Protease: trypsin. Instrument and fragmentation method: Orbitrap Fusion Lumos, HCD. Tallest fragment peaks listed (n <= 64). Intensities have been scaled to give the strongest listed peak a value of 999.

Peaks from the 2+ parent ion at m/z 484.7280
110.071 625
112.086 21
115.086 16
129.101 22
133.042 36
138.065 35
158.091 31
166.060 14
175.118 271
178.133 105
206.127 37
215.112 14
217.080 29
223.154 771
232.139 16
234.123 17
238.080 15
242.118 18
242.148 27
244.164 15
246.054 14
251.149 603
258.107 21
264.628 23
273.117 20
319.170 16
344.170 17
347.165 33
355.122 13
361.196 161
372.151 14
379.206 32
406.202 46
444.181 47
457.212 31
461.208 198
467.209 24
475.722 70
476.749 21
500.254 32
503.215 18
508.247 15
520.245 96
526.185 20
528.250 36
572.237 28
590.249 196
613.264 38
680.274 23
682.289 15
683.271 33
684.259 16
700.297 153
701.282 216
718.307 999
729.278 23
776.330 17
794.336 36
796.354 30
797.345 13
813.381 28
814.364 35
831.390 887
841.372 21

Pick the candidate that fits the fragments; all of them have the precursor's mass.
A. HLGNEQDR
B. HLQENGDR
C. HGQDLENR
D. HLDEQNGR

(B)

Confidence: very high, 99%
Peak annotations:
- immonium H, 110.071
- immonium R-NH3, 112.086
- y1-NH3+, 158.091
- y1+, 175.118
- a2+, 223.154
- internal LQ, 242.148
- b2+, 251.149
- internal QE, 258.107
- y2-NH3+, 273.117
- y3+, 347.165
- b3-H2O+, 361.196
- internal QEN, 372.151
- b3+, 379.206
- y4-NH3+, 444.181
- y4+, 461.208
- prec-H2O++, 475.722
- b4+, 508.247
- y5-H2O+, 572.237
- y5+, 590.249
- y6-H2O+, 700.297
- y6-NH3+, 701.282
- y6+, 718.307
- b7-H2O+, 776.330
- b7+, 794.336
- y7-H2O+, 813.381
- y7-NH3+, 814.364
- y7+, 831.390